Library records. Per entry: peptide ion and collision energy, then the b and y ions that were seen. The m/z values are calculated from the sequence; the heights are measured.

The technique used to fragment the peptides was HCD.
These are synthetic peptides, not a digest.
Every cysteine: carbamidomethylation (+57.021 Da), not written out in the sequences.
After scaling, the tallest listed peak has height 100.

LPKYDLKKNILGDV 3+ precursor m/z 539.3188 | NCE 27
118.086 / 27 (y1)
211.144 / 7 (b2)
233.113 / 18 (y2)
290.135 / 7 (y3)
339.239 / 4 (b3)
403.219 / 4 (y4)
429.758 / 2 (b7(2+))
443.771 / 2 (y8(2+))
500.314 / 100 (y9(2+))
502.302 / 12 (b4)
550.827 / 6 (b9(2+))
607.369 / 22 (b10(2+))
617.329 / 41 (b5)
639.359 / 6 (y11(2+))
663.911 / 32 (b11(2+))
692.422 / 17 (b12(2+))
703.406 / 26 (y12(2+))
730.413 / 4 (b6)
749.935 / 64 (b13(2+))
751.932 / 93 (y13(2+))
758.441 / 7 (y7)
886.536 / 2 (y8)

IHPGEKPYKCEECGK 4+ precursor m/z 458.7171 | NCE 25
147.113 / 1 (y1)
204.134 / 1 (y2)
251.150 / 25 (b2)
331.685 / 1 (b6(2+))
364.165 / 2 (y3)
390.835 / 7 (y9(3+))
391.644 / 1 (y6(2+))
433.534 / 1 (y10(3+))
455.691 / 1 (y7(2+))
493.208 / 2 (y4)
495.555 / 1 (y12(3+))
527.906 / 100 (y13(3+))
534.267 / 2 (b5)
537.223 / 1 (y8(2+))
573.592 / 9 (y14(3+))
585.750 / 11 (y9(2+))
622.250 / 2 (y5)
649.797 / 1 (y10(2+))
662.362 / 1 (b6)
714.318 / 1 (y11(2+))
742.829 / 7 (y12(2+))
782.281 / 3 (y6)
791.355 / 2 (y13(2+))
910.376 / 1 (y7)
1170.492 / 1 (y9)

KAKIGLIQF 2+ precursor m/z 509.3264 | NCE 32
166.086 / 62 (y1)
200.139 / 9 (b2)
294.145 / 37 (y2)
306.216 / 4 (b6(2+))
328.234 / 15 (b3)
362.758 / 20 (b7(2+))
407.229 / 5 (y3)
409.760 / 2 (y7(2+))
426.787 / 17 (b8(2+))
441.318 / 13 (b4)
498.340 / 7 (b5)
611.424 / 63 (b6)
690.419 / 2 (y6)
724.508 / 100 (b7)
818.513 / 12 (y7)
852.567 / 22 (b8)
889.551 / 19 (y8)

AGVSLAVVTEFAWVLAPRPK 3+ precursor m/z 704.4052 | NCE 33
129.066 / 9 (b2)
147.113 / 32 (y1)
228.134 / 55 (b3)
244.166 / 11 (y2)
315.166 / 21 (b4)
400.267 / 9 (y3)
428.250 / 9 (b5)
497.319 / 96 (y4)
499.287 / 10 (b6)
568.357 / 100 (y5)
592.851 / 8 (y10(2+))
681.441 / 82 (y6)
707.896 / 25 (y12(2+))
757.430 / 34 (y13(2+))
780.509 / 52 (y7)
806.964 / 20 (y14(2+))
842.483 / 32 (y15(2+))
899.025 / 8 (y16(2+))
942.541 / 22 (y17(2+))
966.588 / 53 (y8)
1037.625 / 32 (y9)
1184.694 / 25 (y10)
1313.736 / 16 (y11)
1414.784 / 25 (y12)
1513.853 / 7 (y13)

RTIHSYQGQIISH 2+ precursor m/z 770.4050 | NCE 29
156.077 / 83 (y1)
243.109 / 90 (y2)
356.193 / 26 (y3)
371.240 / 5 (b3)
443.730 / 5 (b7(2+))
469.277 / 7 (y4)
472.241 / 6 (b8(2+))
508.299 / 11 (b4)
536.270 / 100 (b9(2+))
592.812 / 46 (b10(2+))
595.331 / 4 (b5)
649.354 / 9 (b11(2+))
654.357 / 4 (y6)
692.870 / 11 (b12(2+))
758.394 / 10 (b6)
782.416 / 3 (y7)
886.453 / 8 (b7)
943.474 / 7 (b8)
945.479 / 2 (y8)
1032.511 / 3 (y9)
1071.533 / 16 (b9)
1169.570 / 3 (y10)
1184.617 / 26 (b10)
1297.701 / 52 (b11)
1384.733 / 26 (b12)

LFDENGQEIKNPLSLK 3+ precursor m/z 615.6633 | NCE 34
147.113 / 28 (y1)
260.197 / 22 (y2)
261.160 / 22 (b2)
347.229 / 42 (y3)
376.187 / 9 (b3)
400.255 / 1 (y7(2+))
456.797 / 1 (y8(2+))
460.313 / 4 (y4)
521.319 / 2 (y9(2+))
557.366 / 56 (y5)
585.348 / 2 (y10(2+))
613.859 / 24 (y11(2+))
670.880 / 35 (y12(2+))
671.409 / 52 (y6)
735.402 / 29 (y13(2+))
792.915 / 100 (y14(2+))
799.504 / 38 (y7)
849.938 / 1 (b15(2+))
866.449 / 49 (y15(2+))
912.588 / 23 (y8)
933.395 / 3 (b8)
1041.630 / 26 (y9)
1169.689 / 4 (y10)
1226.710 / 10 (y11)
1340.753 / 4 (y12)
1385.670 / 1 (b12)
1585.786 / 1 (b14)

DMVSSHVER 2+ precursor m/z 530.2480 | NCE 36
175.119 / 15 (y1)
247.075 / 43 (b2)
270.648 / 11 (y4(2+))
304.162 / 6 (y2)
314.164 / 7 (y5(2+))
346.143 / 5 (b3)
357.680 / 16 (y6(2+))
403.230 / 11 (y3)
407.214 / 9 (y7(2+))
433.175 / 1 (b4)
472.735 / 3 (y8(2+))
540.289 / 13 (y4)
627.321 / 24 (y5)
657.266 / 1 (b6)
714.353 / 100 (y6)
813.421 / 43 (y7)
944.462 / 1 (y8)

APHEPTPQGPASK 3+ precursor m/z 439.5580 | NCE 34
147.113 / 24 (y1)
169.097 / 14 (b2)
201.621 / 8 (y4(2+))
234.145 / 28 (y2)
305.182 / 8 (y3)
306.156 / 14 (b3)
317.153 / 9 (b6(2+))
342.687 / 64 (y7(2+))
365.680 / 8 (b7(2+))
402.235 / 31 (y4)
435.199 / 34 (b4)
459.256 / 100 (y5)
532.251 / 8 (b5)
587.315 / 19 (y6)
633.299 / 32 (b6)
684.367 / 62 (y7)

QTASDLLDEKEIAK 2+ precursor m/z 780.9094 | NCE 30
147.113 / 55 (y1)
218.150 / 65 (y2)
230.114 / 51 (b2)
301.151 / 14 (b3)
331.234 / 34 (y3)
460.277 / 27 (y4)
473.266 / 3 (y8(2+))
503.210 / 12 (b5)
529.808 / 15 (y9(2+))
587.322 / 12 (y10(2+))
588.372 / 25 (y5)
616.294 / 4 (b6)
630.838 / 16 (y11(2+))
666.356 / 24 (y12(2+))
707.857 / 5 (b13(2+))
716.880 / 23 (y13(2+))
717.414 / 55 (y6)
832.441 / 100 (y7)
945.525 / 98 (y8)
1058.609 / 53 (y9)
1173.636 / 37 (y10)
1230.585 / 4 (b11)
1260.668 / 59 (y11)
1331.705 / 67 (y12)
1414.706 / 5 (b13)
1432.753 / 5 (y13)

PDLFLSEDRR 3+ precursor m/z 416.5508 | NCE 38
166.114 / 59 (y2(2+))
175.119 / 100 (y1)
213.087 / 75 (b2)
223.627 / 21 (y3(2+))
288.148 / 2 (y4(2+))
326.171 / 15 (b3)
331.220 / 55 (y2)
331.664 / 13 (y5(2+))
388.206 / 37 (y6(2+))
446.247 / 7 (y3)
461.741 / 60 (y7(2+))
473.239 / 3 (b4)
518.283 / 58 (y8(2+))
575.290 / 3 (y4)
575.796 / 52 (y9(2+))
662.322 / 15 (y5)
775.406 / 7 (y6)
922.474 / 3 (y7)

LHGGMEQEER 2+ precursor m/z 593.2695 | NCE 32
175.119 / 14 (y1)
251.150 / 52 (b2)
308.172 / 8 (b3)
536.727 / 73 (y9(2+))
561.263 / 3 (y4)
690.305 / 3 (y5)
821.346 / 2 (y6)
878.367 / 16 (y7)
935.389 / 100 (y8)
1011.420 / 2 (b9)
1072.448 / 2 (y9)